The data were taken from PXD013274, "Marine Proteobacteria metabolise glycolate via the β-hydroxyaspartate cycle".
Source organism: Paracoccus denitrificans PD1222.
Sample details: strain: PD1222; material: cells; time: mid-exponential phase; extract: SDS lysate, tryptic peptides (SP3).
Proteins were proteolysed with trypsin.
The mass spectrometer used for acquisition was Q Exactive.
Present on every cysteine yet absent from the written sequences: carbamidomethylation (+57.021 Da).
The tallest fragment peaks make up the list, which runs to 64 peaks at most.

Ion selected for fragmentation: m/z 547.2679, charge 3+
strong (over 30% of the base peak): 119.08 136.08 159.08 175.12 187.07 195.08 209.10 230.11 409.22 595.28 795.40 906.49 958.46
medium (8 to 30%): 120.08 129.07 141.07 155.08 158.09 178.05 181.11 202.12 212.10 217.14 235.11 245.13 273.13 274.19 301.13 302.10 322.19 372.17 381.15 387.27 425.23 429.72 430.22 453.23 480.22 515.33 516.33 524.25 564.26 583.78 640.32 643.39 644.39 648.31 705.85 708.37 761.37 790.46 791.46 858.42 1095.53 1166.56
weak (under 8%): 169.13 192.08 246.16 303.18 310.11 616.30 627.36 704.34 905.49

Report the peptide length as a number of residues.
Residue count: 14.

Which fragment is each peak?
175.12 y1 +R | 246.16 y2 +A | 409.22 y3 +Y | 524.25 y4 +D | 595.28 y5 +A | 708.37 y6 +I | 795.40 y7 +S | 958.46 y8 +Y | 1095.53 y9 +H | 1166.56 y10 +A | 583.78 y10²⁺ | 640.32 y11²⁺ +I | 705.85 y12²⁺ +M | 230.11 b2 +TQ | 616.30 b11²⁺ | 158.09 y1-NH3 | 761.37 y13-NH3²⁺ | 212.10 b2-H2O | 202.12 a2 | 159.08 internal-AD-CO | 181.11 internal-AH-CO | 187.07 internal-AD | 209.10 internal-AH | 217.14 internal-MI-CO | 235.11 internal-YA | 245.13 internal-MI | 273.13 internal-HY-CO | 301.13 internal-HY | 322.19 internal-IAH | 372.17 internal-AHY | 453.23 internal-MIAH | 136.08 imm. Y

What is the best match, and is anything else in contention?
TQMIAHYSIADYAR (99%)

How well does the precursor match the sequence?
The theoretical value, m/z 547.2681, yields a relative error of -0.3 ppm.

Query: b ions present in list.
b2 and b11.